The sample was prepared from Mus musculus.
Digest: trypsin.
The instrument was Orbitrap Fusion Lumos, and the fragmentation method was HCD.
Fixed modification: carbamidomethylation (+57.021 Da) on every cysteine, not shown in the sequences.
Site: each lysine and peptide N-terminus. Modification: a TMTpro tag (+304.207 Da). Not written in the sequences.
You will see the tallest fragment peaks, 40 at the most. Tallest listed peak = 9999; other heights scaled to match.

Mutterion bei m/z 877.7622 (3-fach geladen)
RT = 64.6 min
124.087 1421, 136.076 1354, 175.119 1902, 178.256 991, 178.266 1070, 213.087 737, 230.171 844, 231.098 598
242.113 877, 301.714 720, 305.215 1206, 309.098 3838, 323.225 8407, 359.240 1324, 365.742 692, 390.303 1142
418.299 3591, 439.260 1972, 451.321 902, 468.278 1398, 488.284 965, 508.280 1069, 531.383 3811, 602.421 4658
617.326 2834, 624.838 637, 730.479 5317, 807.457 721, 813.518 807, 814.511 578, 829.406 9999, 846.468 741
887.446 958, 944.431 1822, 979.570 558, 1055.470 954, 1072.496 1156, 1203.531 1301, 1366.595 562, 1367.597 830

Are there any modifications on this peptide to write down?
Yes: oxidation on M5.

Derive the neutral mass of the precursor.
The calculation (m/z − 1.00728) × 3 returns 2630.265 Da.

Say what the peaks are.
[(175.119, "y1 +R"), (359.240, "y3 +AL"), (488.284, "y4 +E"), (617.326, "y5 +E"), (829.406, "y7 +PD"), (944.431, "y8 +D"), (1072.496, "y9 +Q"), (1203.531, "y10 +M"), (1366.595, "y11 +Y"), (418.299, "b1 +I"), (531.383, "b2 +L"), (602.421, "b3 +A"), (730.479, "b4 +Q"), (1055.470, "y9-NH3"), (813.518, "b5-CH4SO"), (390.303, "a1"), (213.087, "int(DP)"), (231.098, "int(TE)"), (136.076, "immonium Y"), (305.215, "whole tag"), (1367.597, "y11 iso1")]

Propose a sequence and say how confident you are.
ILAQM(+15.99)TGTEYMQDPDEEALR
Reliability: almost certain, 99%
Not ruled out: none

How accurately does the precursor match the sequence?
The theoretical m/z is 877.7582, which gives an error of +4.5 ppm.

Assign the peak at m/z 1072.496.
What appears at m/z 1072.496 is y9, namely the last 9 residues (QDPDEEALR), charge 1+.

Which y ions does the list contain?
y1, y3, y4, y5, y7, y8, y9, y10 and y11.